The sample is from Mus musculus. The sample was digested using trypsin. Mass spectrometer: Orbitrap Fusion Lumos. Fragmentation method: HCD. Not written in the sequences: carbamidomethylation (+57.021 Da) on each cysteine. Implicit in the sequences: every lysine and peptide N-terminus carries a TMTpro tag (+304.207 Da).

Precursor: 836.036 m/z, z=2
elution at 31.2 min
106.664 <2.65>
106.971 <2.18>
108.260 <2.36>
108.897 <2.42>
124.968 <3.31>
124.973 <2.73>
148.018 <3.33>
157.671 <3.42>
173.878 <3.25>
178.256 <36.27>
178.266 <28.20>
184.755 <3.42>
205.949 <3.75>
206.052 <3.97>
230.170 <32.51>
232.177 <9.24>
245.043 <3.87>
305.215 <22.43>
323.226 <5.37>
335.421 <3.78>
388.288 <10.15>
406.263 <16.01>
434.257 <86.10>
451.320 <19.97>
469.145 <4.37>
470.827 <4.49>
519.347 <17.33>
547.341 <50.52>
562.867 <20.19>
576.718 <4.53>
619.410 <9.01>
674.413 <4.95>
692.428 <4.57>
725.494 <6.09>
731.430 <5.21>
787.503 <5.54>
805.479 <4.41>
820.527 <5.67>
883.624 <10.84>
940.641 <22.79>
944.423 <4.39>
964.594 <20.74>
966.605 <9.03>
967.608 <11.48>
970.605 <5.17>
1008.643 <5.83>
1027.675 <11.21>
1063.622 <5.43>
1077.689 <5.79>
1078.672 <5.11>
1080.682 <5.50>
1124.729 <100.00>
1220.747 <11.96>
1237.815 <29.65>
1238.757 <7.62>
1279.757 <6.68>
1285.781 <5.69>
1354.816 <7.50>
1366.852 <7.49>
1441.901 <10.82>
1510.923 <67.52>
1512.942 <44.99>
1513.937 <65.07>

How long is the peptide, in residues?
7 residues.

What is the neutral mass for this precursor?
1670.057 Da, found by subtracting 1.00728 from the m/z and multiplying the difference by 2.

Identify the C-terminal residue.
K, that is, lysine.

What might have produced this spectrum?
ELPSGKK 99%

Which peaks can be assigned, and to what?
  1124.729 y5
  434.257 b1
  547.341 b2
  1237.815 y6
  940.641 y3
  305.215 tag ion
  562.867 y5²⁺
  451.320 y1
  519.347 a2
  406.263 a1
  1220.747 b6
  1027.675 y4
  883.624 y2
  619.410 y6²⁺
  731.430 b4
  674.413 PSGK internal

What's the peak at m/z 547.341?
mz=547.341; ion=b2; description=the first 2 residues (EL), charge 1+

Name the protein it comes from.
Peroxiredoxin-6 (Prdx6, O08709), residues 210 to 216.